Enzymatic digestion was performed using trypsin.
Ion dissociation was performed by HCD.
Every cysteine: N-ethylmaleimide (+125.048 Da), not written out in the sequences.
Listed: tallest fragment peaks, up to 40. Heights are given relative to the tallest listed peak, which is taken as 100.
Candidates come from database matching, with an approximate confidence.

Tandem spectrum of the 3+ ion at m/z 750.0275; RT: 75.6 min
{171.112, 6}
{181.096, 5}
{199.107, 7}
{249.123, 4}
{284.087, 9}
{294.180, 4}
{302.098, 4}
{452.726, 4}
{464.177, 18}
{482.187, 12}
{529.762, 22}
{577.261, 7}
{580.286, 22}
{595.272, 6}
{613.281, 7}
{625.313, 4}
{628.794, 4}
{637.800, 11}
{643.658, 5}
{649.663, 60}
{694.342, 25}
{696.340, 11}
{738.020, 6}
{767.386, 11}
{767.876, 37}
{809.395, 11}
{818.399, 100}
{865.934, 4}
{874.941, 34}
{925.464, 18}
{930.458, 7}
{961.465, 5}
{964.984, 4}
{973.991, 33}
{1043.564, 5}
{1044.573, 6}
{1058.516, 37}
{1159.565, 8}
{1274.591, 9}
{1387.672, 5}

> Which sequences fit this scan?
1. EGDPTITFLDTPGHAAFTAMR (prob. 99%)

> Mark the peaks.
171.112: int(PT-CO) | 181.096: int(PT-H2O) | 199.107: int(PT) | 249.123: int(TF) | 284.087: b3-H2O | 302.098: b3 | 452.726: y8²⁺ | 482.187: b5-H2O | 529.762: y10²⁺ | 580.286: y11²⁺ | 595.272: b6-H2O | 613.281: b6 | 625.313: y5 | 628.794: y12-H2O²⁺ | 637.800: y12²⁺ | 649.663: y18³⁺ | 694.342: y13²⁺ | 767.386: y7 | 767.876: y14²⁺ | 809.395: y15-H2O²⁺ | 818.399: y15²⁺ | 865.934: y16-H2O²⁺ | 874.941: y16²⁺ | 925.464: y17²⁺ | 961.465: y9 | 964.984: y18-H2O²⁺ | 973.991: y18²⁺ | 1058.516: y10 | 1159.565: y11 | 1274.591: y12 | 1387.672: y13